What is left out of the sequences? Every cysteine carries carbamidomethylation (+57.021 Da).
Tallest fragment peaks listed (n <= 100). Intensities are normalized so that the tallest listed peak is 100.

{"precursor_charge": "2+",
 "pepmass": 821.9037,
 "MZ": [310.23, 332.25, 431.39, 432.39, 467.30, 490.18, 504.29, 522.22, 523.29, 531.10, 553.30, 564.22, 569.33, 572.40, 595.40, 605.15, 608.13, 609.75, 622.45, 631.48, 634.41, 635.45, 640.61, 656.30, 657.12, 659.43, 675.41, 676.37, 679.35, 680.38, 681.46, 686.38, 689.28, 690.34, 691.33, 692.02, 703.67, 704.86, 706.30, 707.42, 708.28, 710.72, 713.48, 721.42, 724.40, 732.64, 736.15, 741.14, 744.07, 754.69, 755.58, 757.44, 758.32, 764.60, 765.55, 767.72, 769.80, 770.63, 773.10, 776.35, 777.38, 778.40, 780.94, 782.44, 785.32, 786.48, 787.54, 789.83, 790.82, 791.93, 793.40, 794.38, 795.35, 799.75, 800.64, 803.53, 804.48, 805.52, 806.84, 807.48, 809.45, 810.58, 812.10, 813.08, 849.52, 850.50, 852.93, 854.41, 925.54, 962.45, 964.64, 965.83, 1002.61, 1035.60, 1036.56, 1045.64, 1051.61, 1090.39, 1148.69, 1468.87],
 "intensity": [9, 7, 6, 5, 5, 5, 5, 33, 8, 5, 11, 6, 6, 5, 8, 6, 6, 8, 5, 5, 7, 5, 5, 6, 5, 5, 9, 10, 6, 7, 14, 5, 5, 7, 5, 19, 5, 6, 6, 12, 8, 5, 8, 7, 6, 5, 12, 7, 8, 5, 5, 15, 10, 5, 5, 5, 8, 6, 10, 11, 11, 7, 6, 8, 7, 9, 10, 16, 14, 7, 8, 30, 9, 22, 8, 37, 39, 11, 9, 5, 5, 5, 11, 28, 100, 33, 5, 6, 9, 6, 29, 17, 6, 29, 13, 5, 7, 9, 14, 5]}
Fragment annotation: 553.30 y5; 681.46 y7; 849.52 y9; 964.64 y10; 1035.60 y11; 1148.69 y12; 692.02 y14²⁺; 332.25 b3; 679.35 b6; 794.38 b7; 962.45 b9; 1468.87 b15; 776.35 b7-H2O; 467.30 a4; 813.08 p-H2O²⁺; 795.35 b7 13C; 850.50 y9 13C; 965.83 y10 13C; 1036.56 y11 13C
Rank 1: MEAYLADPAGAAHVAR, near certain, 99%
Modifications: none
Formula: C71H111N21O22S
Error: -0.3 ppm
Bond coverage: 9 of 15
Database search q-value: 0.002
Measured neutral mass: 1641.793 Da
Order not shown by the fragments: M1-E2, P8-A9, G10-A11, A12-A15

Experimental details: Recorded for this sample: organism: Homo sapiens; material: ancient dental calculus; protein fraction: insoluble (GuHCl). The peptides come from proteins digested with trypsin. The fragment scans are low resolution (about ±0.5 m/z).